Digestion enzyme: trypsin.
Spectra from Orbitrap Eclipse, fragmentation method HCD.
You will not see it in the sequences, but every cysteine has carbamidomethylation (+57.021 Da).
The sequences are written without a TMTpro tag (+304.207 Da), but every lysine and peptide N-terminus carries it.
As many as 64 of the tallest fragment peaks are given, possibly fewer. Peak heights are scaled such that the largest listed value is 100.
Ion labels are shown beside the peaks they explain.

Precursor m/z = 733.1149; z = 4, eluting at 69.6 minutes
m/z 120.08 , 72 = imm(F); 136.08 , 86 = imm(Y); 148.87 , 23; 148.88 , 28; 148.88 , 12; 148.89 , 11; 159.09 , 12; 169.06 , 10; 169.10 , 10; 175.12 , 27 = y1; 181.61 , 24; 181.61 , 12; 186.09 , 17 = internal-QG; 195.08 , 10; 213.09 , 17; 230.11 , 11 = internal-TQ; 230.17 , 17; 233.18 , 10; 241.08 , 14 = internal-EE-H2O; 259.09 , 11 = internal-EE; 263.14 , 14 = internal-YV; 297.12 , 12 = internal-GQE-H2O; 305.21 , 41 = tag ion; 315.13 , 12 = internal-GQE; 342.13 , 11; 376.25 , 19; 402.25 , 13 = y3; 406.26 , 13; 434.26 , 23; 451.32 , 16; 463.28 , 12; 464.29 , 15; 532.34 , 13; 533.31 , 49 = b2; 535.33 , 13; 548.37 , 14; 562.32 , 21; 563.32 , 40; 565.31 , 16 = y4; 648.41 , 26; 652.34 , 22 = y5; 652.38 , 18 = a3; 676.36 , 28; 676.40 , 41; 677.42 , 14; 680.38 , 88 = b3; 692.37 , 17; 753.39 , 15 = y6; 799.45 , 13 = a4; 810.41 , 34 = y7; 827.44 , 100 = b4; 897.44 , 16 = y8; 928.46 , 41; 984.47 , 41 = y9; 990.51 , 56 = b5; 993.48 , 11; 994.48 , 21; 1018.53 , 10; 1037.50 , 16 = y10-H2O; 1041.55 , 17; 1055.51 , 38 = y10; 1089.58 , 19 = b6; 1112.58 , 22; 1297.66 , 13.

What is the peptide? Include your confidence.
PMFFYVTQGQEEIASSGTSYLNR (very high)

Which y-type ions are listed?
y1, y3, y4, y5, y6, y7, y8, y9 and y10.

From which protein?
Regulator of nonsense transcripts 1 (UPF1, Q92900), residues 756 to 778.

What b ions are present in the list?
b2, b3, b4, b5 and b6.

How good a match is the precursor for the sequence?
A theoretical m/z of 733.1145 puts the error at +0.6 ppm.